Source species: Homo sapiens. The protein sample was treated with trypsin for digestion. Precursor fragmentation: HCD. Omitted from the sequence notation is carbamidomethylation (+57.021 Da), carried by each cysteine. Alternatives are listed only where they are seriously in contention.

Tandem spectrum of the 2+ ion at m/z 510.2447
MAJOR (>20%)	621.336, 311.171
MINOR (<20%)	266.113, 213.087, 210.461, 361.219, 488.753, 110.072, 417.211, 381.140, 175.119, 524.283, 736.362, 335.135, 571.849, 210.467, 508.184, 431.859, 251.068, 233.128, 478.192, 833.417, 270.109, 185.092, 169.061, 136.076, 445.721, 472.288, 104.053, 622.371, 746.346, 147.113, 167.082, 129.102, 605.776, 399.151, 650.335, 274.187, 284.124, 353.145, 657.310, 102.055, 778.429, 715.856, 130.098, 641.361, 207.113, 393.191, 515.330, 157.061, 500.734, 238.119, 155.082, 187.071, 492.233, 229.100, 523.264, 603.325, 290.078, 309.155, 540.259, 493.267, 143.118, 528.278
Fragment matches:
  175.12 y1 +R
  274.19 y2 +V
  361.22 y3 +S
  524.28 y4 +Y
  621.34 y5 +P
  311.17 y5++
  736.36 y6 +D
  833.42 y7 +P
  417.21 y7++
  445.72 y8++ +G
  187.07 b2 +EG
  284.12 b3 +P
  399.15 b4 +D
  603.33 y5-H2O
  169.06 b2-H2O
  266.11 b3-H2O
  381.14 b4-H2O
  478.19 b5-H2O
  102.06 a1
  155.08 int. GP
  185.09 int. PD-CO
  213.09 int. PD
  270.11 int. GPD
  136.08 imm. Y
What it could be:
1. EGPDPYSVR [very strong, 99%]
Mods: none; Calculated monoisotopic mass: 1018.4720 Da; Precursor error: +2.8 ppm; Explained intensity: 67%; Bond coverage: 8 of 8; Source protein: Zinc finger and BTB domain-containing protein 47 (ZBTB47, Q9UFB7); Position in protein: 158-166; Protein's organism: Homo sapiens; Measured neutral mass: 1018.475 Da; Order not fixed by the main ion series: none